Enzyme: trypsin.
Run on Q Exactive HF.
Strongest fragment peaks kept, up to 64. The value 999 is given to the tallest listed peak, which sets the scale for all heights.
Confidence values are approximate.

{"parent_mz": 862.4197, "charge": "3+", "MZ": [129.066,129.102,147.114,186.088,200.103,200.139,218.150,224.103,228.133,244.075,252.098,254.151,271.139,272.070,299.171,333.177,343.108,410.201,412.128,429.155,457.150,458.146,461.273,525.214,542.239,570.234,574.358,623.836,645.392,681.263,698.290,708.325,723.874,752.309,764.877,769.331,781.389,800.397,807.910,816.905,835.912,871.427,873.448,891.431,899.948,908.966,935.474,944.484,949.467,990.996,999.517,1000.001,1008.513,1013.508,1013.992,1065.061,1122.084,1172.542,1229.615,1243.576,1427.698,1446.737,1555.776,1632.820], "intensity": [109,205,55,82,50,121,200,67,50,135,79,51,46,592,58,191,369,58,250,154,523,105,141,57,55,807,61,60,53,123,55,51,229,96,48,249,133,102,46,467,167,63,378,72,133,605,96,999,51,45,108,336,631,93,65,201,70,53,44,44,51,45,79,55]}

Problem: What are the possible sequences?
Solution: (pyro)-QC(cam)ANLQAAIADAEQRGEMALKDAK
Estimated probability: 99%

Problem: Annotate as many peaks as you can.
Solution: y18^2+ 944.484; b5 570.234; y19^2+ 1008.513; y17^2+ 908.966; b2 272.070; b4 457.150; y15^2+ 816.905; y16^2+ 873.448; b3 343.108; y19-NH3^2+ 1000.001; b7 769.331; y13^2+ 723.874; y1-H2O 129.102; y20^2+ 1065.061; y2 218.150; y3 333.177; a4 429.155; y4 461.273; a2 244.075; y14^2+ 781.389; b6-NH3 681.263; y2-H2O 200.139; y19-H2O^2+ 999.517; b7-NH3 752.309; y18-H2O^2+ 935.474; AN internal 186.088; y21^2+ 1122.084; y5 574.358; y11^2+ 623.836; ANL internal 299.171; b6 698.290; y1 147.114; a5 542.239; y6 645.392; QA internal 200.103; NL internal 228.133; QAA internal 271.139; y13 1446.737